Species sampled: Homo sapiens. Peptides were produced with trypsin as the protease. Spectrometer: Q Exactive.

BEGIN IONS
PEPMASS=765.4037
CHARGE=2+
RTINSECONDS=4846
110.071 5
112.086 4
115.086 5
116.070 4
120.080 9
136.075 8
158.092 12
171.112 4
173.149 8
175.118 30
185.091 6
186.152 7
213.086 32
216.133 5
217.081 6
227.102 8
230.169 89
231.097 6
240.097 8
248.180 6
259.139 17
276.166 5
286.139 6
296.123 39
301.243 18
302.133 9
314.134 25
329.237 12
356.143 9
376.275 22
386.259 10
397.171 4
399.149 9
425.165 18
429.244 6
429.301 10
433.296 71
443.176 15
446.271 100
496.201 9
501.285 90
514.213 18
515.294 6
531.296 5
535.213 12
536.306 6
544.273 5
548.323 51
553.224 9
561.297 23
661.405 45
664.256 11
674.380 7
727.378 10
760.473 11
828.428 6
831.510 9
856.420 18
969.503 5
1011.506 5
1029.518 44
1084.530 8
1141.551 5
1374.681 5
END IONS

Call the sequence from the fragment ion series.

From precursor m/z 765.4037 and charge 2+, the neutral mass comes to 1528.793 Da.

y ladder from the C-terminus, baseline water + proton = 19.018:
y1 175.118: +156.100 = R
y2 276.166: +101.048 = T
y4 446.271: +170.105 = a gap, perhaps A + V, or G + L/I
y5 561.297: +115.026 = a mass that would fit D
y6 674.380: +113.083 = L/I
y(n) 1029.518: +355.138 = an unresolved gap
Step from the final y ion to the whole peptide (MH+): 500.28 = a gap, perhaps D + R, after taking off the terminal +229.16

The b ions, taken from the N-terminus, build up from a proton (1.007):
b1 329.237: +328.230 = V with the terminal +229.16
b2 386.259: +57.022 = G
b3 501.285: +115.026 = D
b5 727.378: +226.093 = a gap, perhaps E + P
b6 856.420: +129.042 = E
b7 969.503: +113.083 = L/I
b8 1084.530: +115.027 = a mass that would fit D
b9 1141.551: +57.021 = G
Whole peptide (MH+, less water) minus the last b ion: 370.24 = an unresolved gap

The complement of y 276.166 lies 113.09 from b 1141.551: L/I

Together the steps give [TMT6plex]-VGD{226.093}EL{115.027}GLTR, with each open stretch written as its mass. Read L as L or I.

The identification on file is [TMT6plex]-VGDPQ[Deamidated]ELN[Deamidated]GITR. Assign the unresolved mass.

Gap 226.093 -> PQ[Deamidated] (226.095)
Gap 115.027 -> N[Deamidated] (115.027)
Whole peptide: calculated 1528.794 Da, measured 1528.793.

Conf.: 98%
Fragment ions: 112.086 immonium R-17; 158.092 y1-17; 175.118 y1; 230.169 intact tag; 259.139 y2-17; 276.166 y2; 286.139 int. LN[Deamidated]G; 301.243 a1; 329.237 b1; 356.143 int. PQ[Deamidated]E; 386.259 b2; 399.149 int. GDPQ[Deamidated]; 429.244 y4-17; 446.271 y4; 501.285 b3; 544.273 y5-17; 561.297 y5; 674.380 y6; 727.378 b5; 828.428 a6; 856.420 b6; 969.503 b7; 1011.506 y9-18; 1029.518 y9; 1084.530 b8; 1141.551 b9